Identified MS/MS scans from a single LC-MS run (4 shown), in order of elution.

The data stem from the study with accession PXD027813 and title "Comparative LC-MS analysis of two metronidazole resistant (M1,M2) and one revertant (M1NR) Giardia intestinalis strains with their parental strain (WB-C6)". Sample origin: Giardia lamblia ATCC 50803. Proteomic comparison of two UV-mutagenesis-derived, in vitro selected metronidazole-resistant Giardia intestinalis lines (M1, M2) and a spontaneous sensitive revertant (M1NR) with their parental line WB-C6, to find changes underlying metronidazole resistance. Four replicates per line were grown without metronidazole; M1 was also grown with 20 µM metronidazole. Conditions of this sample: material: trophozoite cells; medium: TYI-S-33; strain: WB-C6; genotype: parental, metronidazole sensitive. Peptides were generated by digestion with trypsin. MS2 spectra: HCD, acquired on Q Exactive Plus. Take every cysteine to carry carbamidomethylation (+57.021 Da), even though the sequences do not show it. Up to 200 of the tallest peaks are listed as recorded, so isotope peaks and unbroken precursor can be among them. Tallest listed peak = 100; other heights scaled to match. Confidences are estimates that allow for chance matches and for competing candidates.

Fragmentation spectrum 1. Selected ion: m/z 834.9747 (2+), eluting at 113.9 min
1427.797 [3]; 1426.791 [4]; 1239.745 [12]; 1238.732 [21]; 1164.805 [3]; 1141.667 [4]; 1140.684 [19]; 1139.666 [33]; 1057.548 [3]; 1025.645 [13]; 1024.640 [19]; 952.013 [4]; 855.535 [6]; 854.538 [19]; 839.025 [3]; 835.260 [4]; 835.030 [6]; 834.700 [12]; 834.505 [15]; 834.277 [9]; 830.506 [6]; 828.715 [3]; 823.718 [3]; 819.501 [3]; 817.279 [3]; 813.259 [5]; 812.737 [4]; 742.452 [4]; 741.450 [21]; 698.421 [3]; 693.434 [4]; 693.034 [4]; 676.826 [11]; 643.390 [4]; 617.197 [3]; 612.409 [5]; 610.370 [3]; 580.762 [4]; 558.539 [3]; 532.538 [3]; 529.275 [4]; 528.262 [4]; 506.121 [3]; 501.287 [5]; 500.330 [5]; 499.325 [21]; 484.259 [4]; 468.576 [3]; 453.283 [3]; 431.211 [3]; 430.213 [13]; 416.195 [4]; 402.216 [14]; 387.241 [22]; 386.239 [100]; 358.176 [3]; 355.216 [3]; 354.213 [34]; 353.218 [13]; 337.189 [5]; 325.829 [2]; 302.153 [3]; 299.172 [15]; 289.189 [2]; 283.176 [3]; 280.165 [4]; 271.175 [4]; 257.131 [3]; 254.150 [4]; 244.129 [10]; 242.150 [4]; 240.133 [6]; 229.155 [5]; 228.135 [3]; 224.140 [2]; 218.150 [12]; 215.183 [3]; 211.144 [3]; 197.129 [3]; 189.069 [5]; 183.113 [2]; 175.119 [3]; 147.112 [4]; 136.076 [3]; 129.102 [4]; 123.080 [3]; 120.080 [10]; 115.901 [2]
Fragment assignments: 147.112 is y1 +K; 218.150 is y2 +A; 289.189 is y3 +A; 386.239 is y4 +P; 499.325 is y5 +L; 612.409 is y6 +I; 741.450 is y7 +E; 854.538 is y8 +L; 1024.640 is y10 +GL; 1139.666 is y11 +D; 1238.732 is y12 +V; 1426.791 is y14 +GM; 242.150 is b3 +AGL; 299.172 is b4 +G; 430.213 is b5 +M; 529.275 is b6 +V; 129.102 is y1-18; 271.175 is y3-18; 224.140 is b3-18; 402.216 is a5; 501.287 is a6; 189.069 is internal GM; 211.144 is internal LP; 228.135 is internal GLG; 240.133 is internal PAA; 302.153 is internal LGM; 353.218 is internal LPAA; 387.241 is y4 M+1; 500.330 is y5 M+1; 742.452 is y7 M+1; 855.535 is y8 M+1; 1025.645 is y10 M+1; 1239.745 is y12 M+1; 1427.797 is y14 M+1
Putative IDs:
1. AGLGMVDGLLEILPAAK with an M+1 precursor	very strong

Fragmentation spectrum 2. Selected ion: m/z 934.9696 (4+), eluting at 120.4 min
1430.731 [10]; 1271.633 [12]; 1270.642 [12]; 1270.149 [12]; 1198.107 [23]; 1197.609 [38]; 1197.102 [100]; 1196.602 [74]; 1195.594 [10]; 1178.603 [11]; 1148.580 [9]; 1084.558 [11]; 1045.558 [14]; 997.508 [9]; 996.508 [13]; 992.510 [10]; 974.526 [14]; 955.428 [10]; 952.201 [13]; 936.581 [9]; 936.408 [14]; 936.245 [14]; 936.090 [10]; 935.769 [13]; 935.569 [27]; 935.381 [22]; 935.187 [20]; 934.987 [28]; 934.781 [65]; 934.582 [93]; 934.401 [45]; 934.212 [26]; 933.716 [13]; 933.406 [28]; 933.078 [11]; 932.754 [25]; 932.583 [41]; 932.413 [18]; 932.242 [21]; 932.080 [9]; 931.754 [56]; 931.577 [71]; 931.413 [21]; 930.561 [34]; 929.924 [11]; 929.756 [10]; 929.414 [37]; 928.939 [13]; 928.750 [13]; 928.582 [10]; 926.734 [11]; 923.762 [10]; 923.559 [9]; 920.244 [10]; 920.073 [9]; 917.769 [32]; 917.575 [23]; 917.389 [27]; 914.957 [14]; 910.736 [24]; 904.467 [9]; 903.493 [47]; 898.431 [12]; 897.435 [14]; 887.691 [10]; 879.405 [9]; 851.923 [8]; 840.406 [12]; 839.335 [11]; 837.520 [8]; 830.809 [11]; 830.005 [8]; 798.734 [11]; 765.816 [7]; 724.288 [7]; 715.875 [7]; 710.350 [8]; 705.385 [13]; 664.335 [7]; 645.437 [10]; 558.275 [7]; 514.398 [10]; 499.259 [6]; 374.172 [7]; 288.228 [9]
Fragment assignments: 705.385 is y6; 903.493 is y8 +PT; 974.526 is y9 +A; 1045.558 is y10 +A; 1430.731 is y13 +THF; 715.875 is y13^2+; 1196.602 is y21^2+; 1270.149 is y22^2+ +F; 558.275 is b5; 840.406 is b8 +PQG; 897.435 is b9 +G; 996.508 is b10 +V; 1195.594 is b12 +AQ; 1271.633 is b23^2+; 879.405 is b9-18; 374.172 is internal FPE; 898.431 is b9 M+1; 997.508 is b10 M+1; 1197.102 is y21^2+ M+1; 1197.609 is y21^2+ M+2; 1198.107 is y21^2+ M+3; 1270.642 is y22^2+ M+1
Putative IDs:
1. ILESDPQGGVAQFPEFFQALETHFAAPTTTSQLR with an M+3 precursor	strong

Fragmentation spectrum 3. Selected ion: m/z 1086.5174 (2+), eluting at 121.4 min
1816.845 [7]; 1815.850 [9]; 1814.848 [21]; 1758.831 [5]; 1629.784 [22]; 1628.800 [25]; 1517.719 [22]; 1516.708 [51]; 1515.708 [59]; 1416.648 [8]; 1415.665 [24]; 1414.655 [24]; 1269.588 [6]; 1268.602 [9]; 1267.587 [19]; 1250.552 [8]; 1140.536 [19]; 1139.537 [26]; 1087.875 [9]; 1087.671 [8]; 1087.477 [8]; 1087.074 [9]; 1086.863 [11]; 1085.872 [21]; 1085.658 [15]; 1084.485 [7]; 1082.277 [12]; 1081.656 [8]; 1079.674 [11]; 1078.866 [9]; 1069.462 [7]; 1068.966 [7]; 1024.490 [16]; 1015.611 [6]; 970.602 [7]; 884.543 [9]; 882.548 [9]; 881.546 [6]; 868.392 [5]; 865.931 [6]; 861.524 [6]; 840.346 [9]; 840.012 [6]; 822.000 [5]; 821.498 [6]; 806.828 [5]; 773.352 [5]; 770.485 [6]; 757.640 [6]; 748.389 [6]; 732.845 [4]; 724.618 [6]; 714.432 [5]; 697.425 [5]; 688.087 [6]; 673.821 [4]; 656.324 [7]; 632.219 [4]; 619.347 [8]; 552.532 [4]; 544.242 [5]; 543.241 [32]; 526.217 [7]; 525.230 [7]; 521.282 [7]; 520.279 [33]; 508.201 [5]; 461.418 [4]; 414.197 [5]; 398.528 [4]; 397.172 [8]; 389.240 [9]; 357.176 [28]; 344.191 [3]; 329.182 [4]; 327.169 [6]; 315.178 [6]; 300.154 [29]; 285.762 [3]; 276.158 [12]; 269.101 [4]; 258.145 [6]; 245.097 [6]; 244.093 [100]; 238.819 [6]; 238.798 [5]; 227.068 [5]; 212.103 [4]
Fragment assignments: 276.158 is y2 +EK; 389.240 is y3 +I; 520.279 is y4 +M; 619.347 is y5 +V; 748.389 is y6 +E; 1139.537 is y9 +DFE; 1267.587 is y10 +Q; 1414.655 is y11 +F; 1515.708 is y12 +T; 1628.800 is y13 +I; 1814.848 is y15 +GE; 244.093 is b2 +DQ; 357.176 is b3 +L; 414.197 is b4 +G; 543.241 is b5 +E; 656.324 is b6 +I; 258.145 is y2-18; 1250.552 is y10-17; 227.068 is b2-17; 397.172 is b4-17; 525.230 is b5-18; 526.217 is b5-17; 329.182 is a3; 300.154 is internal LGE; 245.097 is b2 M+1; 521.282 is y4 M+1; 544.242 is b5 M+1; 1140.536 is y9 M+1; 1415.665 is y11 M+1; 1516.708 is y12 M+1; 1517.719 is y12 M+2; 1815.850 is y15 M+1; 1816.845 is y15 M+2
Putative IDs:
1. DQLGEITFQDFEEVMIEK with an M+1 precursor	very strong

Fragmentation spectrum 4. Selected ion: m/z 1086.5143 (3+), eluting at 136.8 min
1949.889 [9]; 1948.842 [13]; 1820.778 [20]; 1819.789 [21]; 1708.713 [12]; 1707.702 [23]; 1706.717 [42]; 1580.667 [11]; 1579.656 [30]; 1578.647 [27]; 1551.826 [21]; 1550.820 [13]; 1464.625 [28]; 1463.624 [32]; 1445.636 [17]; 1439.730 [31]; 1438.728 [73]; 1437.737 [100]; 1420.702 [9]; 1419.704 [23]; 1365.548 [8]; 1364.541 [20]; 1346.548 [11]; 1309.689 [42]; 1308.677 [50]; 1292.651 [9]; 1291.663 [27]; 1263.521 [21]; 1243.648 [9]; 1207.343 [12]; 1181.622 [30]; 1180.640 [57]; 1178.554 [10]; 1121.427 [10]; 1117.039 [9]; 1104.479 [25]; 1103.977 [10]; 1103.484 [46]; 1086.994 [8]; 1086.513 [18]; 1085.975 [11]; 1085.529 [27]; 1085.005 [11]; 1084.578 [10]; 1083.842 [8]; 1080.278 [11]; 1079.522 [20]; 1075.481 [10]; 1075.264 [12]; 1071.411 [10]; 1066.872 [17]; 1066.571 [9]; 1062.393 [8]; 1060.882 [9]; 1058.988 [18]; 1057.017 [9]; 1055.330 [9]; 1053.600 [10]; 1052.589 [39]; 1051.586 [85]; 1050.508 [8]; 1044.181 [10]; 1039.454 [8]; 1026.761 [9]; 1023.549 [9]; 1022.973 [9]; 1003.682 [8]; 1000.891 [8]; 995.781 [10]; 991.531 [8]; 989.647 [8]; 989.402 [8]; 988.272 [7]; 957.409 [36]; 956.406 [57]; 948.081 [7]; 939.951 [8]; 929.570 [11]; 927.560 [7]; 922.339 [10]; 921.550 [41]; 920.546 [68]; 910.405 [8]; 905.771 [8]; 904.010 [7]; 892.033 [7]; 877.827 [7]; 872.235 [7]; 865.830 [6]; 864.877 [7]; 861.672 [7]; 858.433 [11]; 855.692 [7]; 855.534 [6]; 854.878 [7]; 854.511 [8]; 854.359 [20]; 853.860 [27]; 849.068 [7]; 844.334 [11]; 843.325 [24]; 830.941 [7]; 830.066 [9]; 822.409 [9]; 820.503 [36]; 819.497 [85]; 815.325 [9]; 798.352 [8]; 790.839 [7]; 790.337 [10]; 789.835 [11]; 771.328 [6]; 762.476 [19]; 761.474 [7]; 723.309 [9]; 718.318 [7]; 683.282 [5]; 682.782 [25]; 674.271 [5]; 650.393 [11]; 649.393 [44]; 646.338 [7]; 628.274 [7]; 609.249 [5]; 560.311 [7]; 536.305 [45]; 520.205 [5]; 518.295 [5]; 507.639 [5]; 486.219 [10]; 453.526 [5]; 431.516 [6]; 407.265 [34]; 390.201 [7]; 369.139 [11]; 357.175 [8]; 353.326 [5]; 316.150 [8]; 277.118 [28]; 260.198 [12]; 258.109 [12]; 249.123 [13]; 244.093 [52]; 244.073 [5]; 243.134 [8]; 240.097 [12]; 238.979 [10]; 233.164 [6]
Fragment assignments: 260.198 is y2 +IK; 407.265 is y3 +F; 536.305 is y4 +E; 649.393 is y5 +I; 762.476 is y6 +L; 819.497 is y7 +G; 920.546 is y8 +T; 1051.586 is y9 +M; 1180.640 is y10 +E; 1308.677 is y11 +Q; 1437.737 is y12 +E; 1550.820 is y13 +I; 277.118 is b2 +FE; 520.205 is b4 +QD; 843.325 is b7 +DAH; 956.406 is b8 +I; 1103.484 is b9 +F; 1263.521 is b10 +C; 1364.541 is b11 +T; 682.782 is b11^2+; 1463.624 is b12 +V; 1578.647 is b13 +D; 789.835 is b13^2+; 1706.717 is b14 +Q; 853.860 is b14^2+; 1819.789 is b15 +I; 910.405 is b15^2+; 1948.842 is b16 +E; 518.295 is y4-18; 1291.663 is y11-17; 646.338 is y11-17^2+; 1419.704 is y12-18; 830.941 is y14-18^2+; 1346.548 is b11-18; 674.271 is b11-17^2+; 1445.636 is b12-18; 723.309 is b12-18^2+; 249.123 is a2; 1075.481 is a9; 240.097 is internal EQ-18; 243.134 is internal IE; 244.093 is internal QD; 258.109 is internal EQ; 316.150 is internal TVD; 357.175 is internal DQI; 390.201 is internal IEF; 486.219 is internal DQIE; 650.393 is y5 M+1; 683.282 is b11^2+ M+1; 790.337 is b13^2+ M+1; 790.839 is b13^2+ M+2; 820.503 is y7 M+1; 844.334 is b7 M+1; 854.359 is b14^2+ M+1; 921.550 is y8 M+1; 957.409 is b8 M+1; 1052.589 is y9 M+1; 1053.600 is y9 M+2; 1104.479 is b9 M+1; 1309.689 is y11 M+1; 1365.548 is b11 M+1; 1420.702 is y12-18 M+1; 1438.728 is y12 M+1; 1439.730 is y12 M+2; 1464.625 is b12 M+1; 1551.826 is y13 M+1; 1579.656 is b13 M+1; 1580.667 is b13 M+2; 1820.778 is b15 M+1
Putative IDs:
1. FEQDDAHIFCTVDQIEQEMTGLIEFIK with an M+1 precursor	very strong